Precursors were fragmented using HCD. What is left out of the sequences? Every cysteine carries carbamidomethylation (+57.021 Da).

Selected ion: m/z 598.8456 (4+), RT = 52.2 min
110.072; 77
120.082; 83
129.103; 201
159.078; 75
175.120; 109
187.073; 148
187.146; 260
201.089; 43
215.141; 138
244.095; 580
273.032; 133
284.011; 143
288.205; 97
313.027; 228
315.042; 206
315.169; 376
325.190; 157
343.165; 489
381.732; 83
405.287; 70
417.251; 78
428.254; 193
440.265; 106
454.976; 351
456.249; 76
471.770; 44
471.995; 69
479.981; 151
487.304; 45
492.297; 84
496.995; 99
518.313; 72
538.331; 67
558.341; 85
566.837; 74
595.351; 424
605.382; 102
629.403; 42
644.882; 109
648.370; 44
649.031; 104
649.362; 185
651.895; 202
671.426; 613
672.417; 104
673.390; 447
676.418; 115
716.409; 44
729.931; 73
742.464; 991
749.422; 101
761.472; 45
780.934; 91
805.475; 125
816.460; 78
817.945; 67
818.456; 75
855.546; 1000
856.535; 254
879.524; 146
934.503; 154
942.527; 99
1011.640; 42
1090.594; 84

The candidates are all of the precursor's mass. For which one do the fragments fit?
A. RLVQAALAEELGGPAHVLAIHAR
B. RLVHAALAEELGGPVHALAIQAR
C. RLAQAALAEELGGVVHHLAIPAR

RLVHAALAEELGGPVHALAIQAR, labeled B.

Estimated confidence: 0.90
Peak assignments: 110.072: imm. H | 175.120: y1+ | 325.190: internal LGGP | 440.265: y8++ | 487.304: y4+ | 518.313: internal PVHAL | 538.331: y10++ | 558.341: y5+ | 566.837: y11++ | 595.351: y12++ | 651.895: y13++ | 671.426: y6+ | 716.409: y14++ | 742.464: y7+ | 780.934: y15++ | 816.460: y16++ | 879.524: y8+